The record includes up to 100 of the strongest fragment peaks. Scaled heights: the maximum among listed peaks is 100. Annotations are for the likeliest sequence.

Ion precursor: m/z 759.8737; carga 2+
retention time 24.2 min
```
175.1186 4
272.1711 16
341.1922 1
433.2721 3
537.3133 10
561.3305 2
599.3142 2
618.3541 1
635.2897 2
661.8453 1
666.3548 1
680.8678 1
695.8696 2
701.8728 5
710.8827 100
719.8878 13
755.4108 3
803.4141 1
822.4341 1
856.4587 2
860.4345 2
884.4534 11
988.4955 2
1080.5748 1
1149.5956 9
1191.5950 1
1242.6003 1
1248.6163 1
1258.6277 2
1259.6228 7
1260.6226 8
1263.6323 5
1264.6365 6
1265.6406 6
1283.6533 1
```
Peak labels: 175.12 is y1; 272.17 is y2; 635.29 is y5; 433.27 is b1; 561.33 is b2; 618.35 is b3; 755.41 is b4; 884.45 is b5; 1080.57 is b7; 341.19 is y3-H3PO4; 537.31 is y5-H3PO4; 666.35 is y6-H3PO4; 803.41 is y7-H3PO4; 860.43 is y8-H3PO4; 988.50 is y9-H3PO4; 1149.60 is b8-H3PO4; 856.46 is a5; 710.88 is prec-H3PO4++
Assignment: (+304.21)-QQGHEPVS(+79.97)PR
How sure: 99%
Not ruled out: none
Molecular formula: C55[13C]7H101N18[15N]2O22P
Calculated monoisotopic mass: 1517.7312 Da
Cleavages seen: 8 of 9
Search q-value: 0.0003
Protein match: WW domain-containing adapter protein with coiled-coil (WAC, Q9BTA9)
Precursor neutral mass: 1517.733 Da

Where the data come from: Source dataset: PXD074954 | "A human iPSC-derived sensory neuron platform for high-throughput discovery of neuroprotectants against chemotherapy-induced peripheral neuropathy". Material from Homo sapiens was analysed. Sample conditions: run type: fraction series; extract: Fe-NTA phosphopeptide enrichment; fraction: 7. Enzyme: trypsin. Instrument used: Orbitrap Ascend. Fragmentation used: HCD.